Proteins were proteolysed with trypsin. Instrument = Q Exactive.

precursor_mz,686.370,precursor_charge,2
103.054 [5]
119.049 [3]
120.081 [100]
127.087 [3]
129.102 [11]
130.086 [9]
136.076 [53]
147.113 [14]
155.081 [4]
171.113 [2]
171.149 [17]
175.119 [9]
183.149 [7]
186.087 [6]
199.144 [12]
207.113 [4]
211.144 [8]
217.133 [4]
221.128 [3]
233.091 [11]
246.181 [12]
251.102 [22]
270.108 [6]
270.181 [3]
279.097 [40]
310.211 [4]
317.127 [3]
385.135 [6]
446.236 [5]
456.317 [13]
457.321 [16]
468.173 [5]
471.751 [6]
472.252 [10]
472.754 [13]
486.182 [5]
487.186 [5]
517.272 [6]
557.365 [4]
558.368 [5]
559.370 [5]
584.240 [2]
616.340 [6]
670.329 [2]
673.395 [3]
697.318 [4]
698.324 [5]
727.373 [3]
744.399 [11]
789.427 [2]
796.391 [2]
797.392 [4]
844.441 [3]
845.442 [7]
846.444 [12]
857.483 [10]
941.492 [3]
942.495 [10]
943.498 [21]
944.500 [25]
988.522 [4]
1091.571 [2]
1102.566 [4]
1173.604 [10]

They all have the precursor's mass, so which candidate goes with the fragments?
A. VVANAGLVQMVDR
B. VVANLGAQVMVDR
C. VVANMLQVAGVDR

Best fit: C

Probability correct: 90%
Labelled peaks:
| m/z | ion |
|---|---|
| 171.149 | a2 |
| 175.119 | y1 |
| 199.144 | b2 |
| 270.181 | b3 |
| 446.236 | y4 |
| 517.272 | y5 |
| 616.340 | y6 |
| 727.373 | y7-NH3 |
| 744.399 | y7 |
| 857.483 | y8 |
| 988.522 | y9 |
| 1102.566 | y10 |
| 1173.604 | y11 |